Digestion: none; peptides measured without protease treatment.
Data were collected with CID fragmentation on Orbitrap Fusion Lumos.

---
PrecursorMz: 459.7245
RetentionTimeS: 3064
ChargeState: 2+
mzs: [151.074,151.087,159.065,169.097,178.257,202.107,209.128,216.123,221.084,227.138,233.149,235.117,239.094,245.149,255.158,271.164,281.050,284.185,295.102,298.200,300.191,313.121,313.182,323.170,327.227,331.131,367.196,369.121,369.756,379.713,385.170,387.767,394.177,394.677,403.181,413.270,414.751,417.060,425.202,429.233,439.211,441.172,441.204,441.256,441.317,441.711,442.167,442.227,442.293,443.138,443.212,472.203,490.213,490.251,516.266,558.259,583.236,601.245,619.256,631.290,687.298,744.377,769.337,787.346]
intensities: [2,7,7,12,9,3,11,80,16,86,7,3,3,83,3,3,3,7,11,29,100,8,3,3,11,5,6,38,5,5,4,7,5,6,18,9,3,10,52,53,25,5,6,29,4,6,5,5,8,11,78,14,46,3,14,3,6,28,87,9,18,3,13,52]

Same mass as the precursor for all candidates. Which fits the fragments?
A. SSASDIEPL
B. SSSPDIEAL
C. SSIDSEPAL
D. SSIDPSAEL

The answer is C. Ion types: b and y; matched: 2 for A, 2 for B, 9 for C and 5 for D.

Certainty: firm
Peak labels: y3 at 300.191 | y4 at 429.233 | y5 at 516.266 | y6 at 631.290 | y7 at 744.377 | b4 at 403.181 | b5 at 490.213 | b6 at 619.256 | b8 at 787.346 | b4-H2O at 385.170 | b5-H2O at 472.203 | b6-H2O at 601.245 | b8-H2O at 769.337